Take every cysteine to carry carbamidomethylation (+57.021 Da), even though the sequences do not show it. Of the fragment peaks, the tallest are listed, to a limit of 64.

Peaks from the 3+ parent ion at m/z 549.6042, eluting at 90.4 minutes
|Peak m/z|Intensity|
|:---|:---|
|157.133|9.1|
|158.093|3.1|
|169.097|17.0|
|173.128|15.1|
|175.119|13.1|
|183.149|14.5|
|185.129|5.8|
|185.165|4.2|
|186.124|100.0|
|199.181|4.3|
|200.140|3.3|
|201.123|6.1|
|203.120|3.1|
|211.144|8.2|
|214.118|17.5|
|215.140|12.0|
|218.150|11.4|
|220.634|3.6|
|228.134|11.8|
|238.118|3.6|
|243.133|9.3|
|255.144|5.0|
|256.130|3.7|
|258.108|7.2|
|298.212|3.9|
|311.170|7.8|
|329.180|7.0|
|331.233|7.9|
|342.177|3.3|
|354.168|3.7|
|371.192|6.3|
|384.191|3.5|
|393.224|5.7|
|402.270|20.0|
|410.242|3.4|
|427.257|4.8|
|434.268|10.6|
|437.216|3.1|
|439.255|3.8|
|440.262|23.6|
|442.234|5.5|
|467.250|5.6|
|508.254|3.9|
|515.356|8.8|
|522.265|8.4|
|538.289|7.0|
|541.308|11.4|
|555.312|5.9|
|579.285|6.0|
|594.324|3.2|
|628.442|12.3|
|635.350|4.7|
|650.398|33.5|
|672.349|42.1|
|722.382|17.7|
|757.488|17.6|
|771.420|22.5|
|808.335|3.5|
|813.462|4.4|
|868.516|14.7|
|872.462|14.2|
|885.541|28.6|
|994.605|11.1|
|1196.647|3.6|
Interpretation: DALHAACSVSLEAFR
Posterior probability: 90%
Next best: none close
Elemental formula: C70H111N21O23S; Calculated monoisotopic mass: 1645.7882 Da; Precursor mass error: +1.5 ppm; Explained intensity: 10%; Cleavages seen: 8 of 14; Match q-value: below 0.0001; Stretches of unproven order: D1-H4, C7-V9, A13-F14
Assignments: y1-NH3 158.09; y1 175.12; y3 393.22; b4 437.22; b5 508.25; y4 522.27; b6 579.29; y5 635.35; y6 722.38; b8-H2O 808.34
Further peaks fit a co-eluting peptide: NVQELIALAK (2+), giving b2 214.12; y2 218.15; y3 331.23; b3 342.18; y4 402.27; y5 515.36; y6 628.44; y8 885.54

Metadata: Sample organism: Cupriavidus metallidurans CH34. Sample conditions: medium: Tris-buffered mineral salt medium with sodium gluconate. Peptides were produced with trypsin as the protease. Setup: Orbitrap Exploris 480, HCD.